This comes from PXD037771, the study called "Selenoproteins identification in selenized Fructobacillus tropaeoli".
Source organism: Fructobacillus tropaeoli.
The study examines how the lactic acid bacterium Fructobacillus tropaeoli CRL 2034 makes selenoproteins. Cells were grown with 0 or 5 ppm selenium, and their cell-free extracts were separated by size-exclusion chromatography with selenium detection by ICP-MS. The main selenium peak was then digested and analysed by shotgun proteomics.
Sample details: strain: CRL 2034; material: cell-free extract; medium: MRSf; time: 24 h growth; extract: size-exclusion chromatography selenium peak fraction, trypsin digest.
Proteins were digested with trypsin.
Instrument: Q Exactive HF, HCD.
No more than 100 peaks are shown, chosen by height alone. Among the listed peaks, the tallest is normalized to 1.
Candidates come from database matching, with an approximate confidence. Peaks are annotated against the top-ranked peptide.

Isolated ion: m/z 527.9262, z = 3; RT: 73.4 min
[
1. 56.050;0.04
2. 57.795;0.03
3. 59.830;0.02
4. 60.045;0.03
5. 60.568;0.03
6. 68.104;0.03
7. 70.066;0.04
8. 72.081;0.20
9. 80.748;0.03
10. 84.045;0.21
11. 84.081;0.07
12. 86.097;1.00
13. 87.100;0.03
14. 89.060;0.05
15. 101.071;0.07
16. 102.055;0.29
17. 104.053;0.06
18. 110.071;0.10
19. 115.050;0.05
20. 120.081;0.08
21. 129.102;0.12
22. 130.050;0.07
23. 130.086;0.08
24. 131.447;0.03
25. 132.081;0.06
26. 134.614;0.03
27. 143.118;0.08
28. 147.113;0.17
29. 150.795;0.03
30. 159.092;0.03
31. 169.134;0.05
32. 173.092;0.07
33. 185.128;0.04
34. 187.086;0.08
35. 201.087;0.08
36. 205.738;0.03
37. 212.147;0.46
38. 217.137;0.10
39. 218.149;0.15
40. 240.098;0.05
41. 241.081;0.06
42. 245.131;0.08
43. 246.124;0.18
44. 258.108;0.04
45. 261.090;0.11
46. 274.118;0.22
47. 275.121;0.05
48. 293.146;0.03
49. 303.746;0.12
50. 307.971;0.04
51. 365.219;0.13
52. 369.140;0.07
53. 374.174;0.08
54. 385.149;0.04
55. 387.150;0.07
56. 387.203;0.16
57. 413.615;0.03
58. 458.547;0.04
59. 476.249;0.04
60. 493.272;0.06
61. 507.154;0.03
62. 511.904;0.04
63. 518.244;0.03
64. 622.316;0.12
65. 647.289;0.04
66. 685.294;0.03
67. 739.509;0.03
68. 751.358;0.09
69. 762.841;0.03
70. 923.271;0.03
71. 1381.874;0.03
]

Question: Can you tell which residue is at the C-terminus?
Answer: Lysine [K].

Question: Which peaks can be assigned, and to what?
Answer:
a1+ 60.05
imm E-H2O 84.05
imm K-NH3 84.08
imm L/I 86.10
imm L/I iso1 87.10
imm Q 101.07
imm E 102.06
imm M 104.05
imm F 120.08
y1-H2O+ 129.10
y1-NH3+ 130.09
y1+ 147.11
imm W 159.09
int(AE-CO) 173.09
int(LA) 185.13
int(AE) 201.09
int(LM-CO) 217.14
y2+ 218.15
int(EQ-H2O) 240.10
int(LM) 245.13
a2+ 246.12
int(EQ) 258.11
int(ME) 261.09
b2+ 274.12
b2+ iso1 275.12
y3+ 365.22
int(EEQ-H2O) 369.14
int(LME) 374.17
int(EEQ) 387.15
b3+ 387.20
y4-NH3+ 476.25
y4+ 493.27
b4+ 518.24
y5+ 622.32
b5+ 647.29
y6+ 751.36

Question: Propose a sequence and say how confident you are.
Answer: SWLMELAEEQFAK
ID confidence: very high, 99%

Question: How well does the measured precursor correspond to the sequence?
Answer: Taking 527.9254 as the calculated m/z, the error equals +1.4 ppm.

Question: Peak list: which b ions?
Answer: b2, b3, b4 and b5.

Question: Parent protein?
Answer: 6-phosphogluconate dehydrogenase (FTRO_0030920, A0A3F3H2I4), residues 219 to 231.

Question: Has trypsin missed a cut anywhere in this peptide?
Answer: No.